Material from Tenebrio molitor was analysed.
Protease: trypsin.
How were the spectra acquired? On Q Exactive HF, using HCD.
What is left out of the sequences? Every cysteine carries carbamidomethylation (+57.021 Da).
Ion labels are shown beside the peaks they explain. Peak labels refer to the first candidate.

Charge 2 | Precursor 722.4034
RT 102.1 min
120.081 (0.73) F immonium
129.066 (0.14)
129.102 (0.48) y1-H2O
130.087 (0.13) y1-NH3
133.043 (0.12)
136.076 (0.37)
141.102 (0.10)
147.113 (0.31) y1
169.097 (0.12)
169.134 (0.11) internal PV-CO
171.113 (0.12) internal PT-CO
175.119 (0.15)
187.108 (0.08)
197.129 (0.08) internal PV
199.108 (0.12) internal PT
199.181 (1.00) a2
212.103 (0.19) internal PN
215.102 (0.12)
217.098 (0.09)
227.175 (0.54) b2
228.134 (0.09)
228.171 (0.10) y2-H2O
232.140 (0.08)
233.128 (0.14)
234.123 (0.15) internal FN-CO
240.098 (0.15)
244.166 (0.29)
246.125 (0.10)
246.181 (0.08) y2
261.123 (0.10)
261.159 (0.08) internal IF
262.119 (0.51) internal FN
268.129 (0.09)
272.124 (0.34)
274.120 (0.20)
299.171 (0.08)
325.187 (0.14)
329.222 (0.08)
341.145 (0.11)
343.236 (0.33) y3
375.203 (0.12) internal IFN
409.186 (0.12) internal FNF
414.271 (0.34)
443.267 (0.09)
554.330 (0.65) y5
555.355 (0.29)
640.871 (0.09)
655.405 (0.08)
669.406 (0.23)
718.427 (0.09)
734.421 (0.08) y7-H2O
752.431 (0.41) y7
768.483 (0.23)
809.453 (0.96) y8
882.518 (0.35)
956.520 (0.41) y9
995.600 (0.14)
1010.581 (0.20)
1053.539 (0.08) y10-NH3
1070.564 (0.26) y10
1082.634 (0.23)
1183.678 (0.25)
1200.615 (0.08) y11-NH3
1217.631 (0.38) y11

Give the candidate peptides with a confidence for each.
LIFNFGPTPNPVK
Confidence: 0.99
Alternatives: none

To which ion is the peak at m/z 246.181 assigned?
That's y2 at m/z 246.181, in other words the last 2 residues (VK), charge 1+.

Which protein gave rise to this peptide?
Transglutaminase N-terminal domain-containing protein (GEV33_002824, A0A8J6LIC6), residues 65 to 77.

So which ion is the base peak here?
m/z 199.181 is identified as a2, representing the first 2 residues (LI), charge 1+, minus CO.

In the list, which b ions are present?
b2.